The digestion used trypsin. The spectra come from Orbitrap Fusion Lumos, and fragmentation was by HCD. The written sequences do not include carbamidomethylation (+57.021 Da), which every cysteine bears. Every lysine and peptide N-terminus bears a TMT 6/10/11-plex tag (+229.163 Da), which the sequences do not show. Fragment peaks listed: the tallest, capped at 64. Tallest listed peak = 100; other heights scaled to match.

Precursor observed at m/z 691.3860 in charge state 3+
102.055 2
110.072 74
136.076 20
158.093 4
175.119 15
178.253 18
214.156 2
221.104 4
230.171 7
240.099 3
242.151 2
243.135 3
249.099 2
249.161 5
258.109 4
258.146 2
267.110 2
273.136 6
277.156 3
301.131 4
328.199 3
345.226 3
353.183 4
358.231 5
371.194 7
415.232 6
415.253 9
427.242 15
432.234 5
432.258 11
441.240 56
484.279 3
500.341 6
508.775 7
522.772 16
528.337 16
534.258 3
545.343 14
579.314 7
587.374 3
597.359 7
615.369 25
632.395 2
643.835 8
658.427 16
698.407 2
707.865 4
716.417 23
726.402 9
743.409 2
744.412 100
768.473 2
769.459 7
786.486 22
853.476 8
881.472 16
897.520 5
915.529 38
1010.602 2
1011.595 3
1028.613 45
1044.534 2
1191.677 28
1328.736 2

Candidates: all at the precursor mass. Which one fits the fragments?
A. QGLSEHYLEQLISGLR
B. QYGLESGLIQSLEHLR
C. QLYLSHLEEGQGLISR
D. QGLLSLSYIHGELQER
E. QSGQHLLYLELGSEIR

Option: A; peptide: QGLSEHYLEQLISGLR.

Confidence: 0.99
Assigned peaks:
744.412 b5+
110.072 immonium H
441.240 b6++
1028.613 y9+
915.529 y8+
1191.677 y10+
615.369 b4+
716.417 a5+
786.486 y7+
136.076 immonium Y
881.472 b6+
528.337 b3+
658.427 y6+
522.772 b7++
175.119 y1+
545.343 y5+
432.258 y4+
726.402 b5-H2O+
415.253 b2+
643.835 b9++
853.476 a6+
371.194 int. LEQ
230.171 whole tag
769.459 y7-NH3+
579.314 b8++
597.359 b4-H2O+
273.136 int. HY-CO
500.341 a3+
415.232 y4-NH3+
432.234 b6-H2O++
358.231 b1+
249.161 int. YL-CO
897.520 y8-H2O+
258.109 int. EQ
353.183 int. LEQ-H2O
707.865 b10++
301.131 int. HY
158.093 y1-NH3+
277.156 int. YL
587.374 a4+
484.279 int. LEQL
345.226 y3+
534.258 int. YLEQ
240.099 int. EQ-H2O
328.199 y3-NH3+
243.135 int. LE
1011.595 y9-NH3+
102.055 immonium E
267.110 int. EH
1044.534 b7+
1328.736 y11+
242.151 int. QL
258.146 int. GLS
768.473 y7-H2O+
1010.602 y9-H2O+
214.156 int. QL-CO
249.099 int. EH-H2O